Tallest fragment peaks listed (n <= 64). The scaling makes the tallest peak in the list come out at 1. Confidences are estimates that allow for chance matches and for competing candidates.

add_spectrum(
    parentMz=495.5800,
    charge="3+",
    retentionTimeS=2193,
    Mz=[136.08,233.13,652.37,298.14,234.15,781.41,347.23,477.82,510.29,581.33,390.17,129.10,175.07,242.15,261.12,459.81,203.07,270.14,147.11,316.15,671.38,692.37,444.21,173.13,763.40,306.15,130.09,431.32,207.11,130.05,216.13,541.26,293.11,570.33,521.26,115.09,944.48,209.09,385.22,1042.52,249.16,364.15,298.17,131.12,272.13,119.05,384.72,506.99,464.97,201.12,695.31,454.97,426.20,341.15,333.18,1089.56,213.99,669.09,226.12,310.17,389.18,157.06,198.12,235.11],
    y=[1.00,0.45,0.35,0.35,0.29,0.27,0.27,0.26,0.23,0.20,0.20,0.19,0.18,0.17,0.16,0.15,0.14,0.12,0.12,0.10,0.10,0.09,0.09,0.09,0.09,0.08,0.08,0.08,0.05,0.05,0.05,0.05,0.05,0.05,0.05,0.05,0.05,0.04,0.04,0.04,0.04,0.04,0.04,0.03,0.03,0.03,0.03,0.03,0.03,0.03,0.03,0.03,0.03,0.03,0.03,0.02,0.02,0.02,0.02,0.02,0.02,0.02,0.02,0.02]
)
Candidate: DSLQPYEAAYLSK
Match probability: 0.99
PTMs: none; Chemical formula: C67H101N15O23; Theoretical neutral mass: 1483.7195 Da; Precursor mass error: -0.9 ppm; Protein: Conserved oligomeric Golgi complex subunit 5 (COG5, Q9UP83); Taxon: Homo sapiens; Stretches of unproven order: D1-S2
Ion assignments: 147.11 -> y(1), 234.15 -> y(2), 347.23 -> y(3), 510.29 -> y(4), 581.33 -> y(5), 652.37 -> y(6), 781.41 -> y(7), 944.48 -> y(8), 521.26 -> y(9)++, 203.07 -> b(2), 316.15 -> b(3), 444.21 -> b(4), 541.26 -> b(5), 129.10 -> y(1)-H2O, 130.09 -> y(1)-NH3, 216.13 -> y(2)-H2O, 763.40 -> y(7)-H2O, 298.14 -> b(3)-H2O, 426.20 -> b(4)-H2O, 175.07 -> a(2), 173.13 -> SL-CO internal, 198.12 -> QP-CO internal, 201.12 -> SL internal, 207.11 -> AY-CO internal, 226.12 -> QP internal, 233.13 -> PY-CO internal, 235.11 -> AY internal, 242.15 -> LQ internal, 261.12 -> PY internal, 272.13 -> EAA internal, 293.11 -> YE internal, 306.15 -> AAY internal, 364.15 -> YEA internal, 389.18 -> QPY internal, 390.17 -> PYE internal, 136.08 -> immonium Y

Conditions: The biological material was derived from Homo sapiens. Protease for the digest: trypsin. Method used for fragmentation: HCD.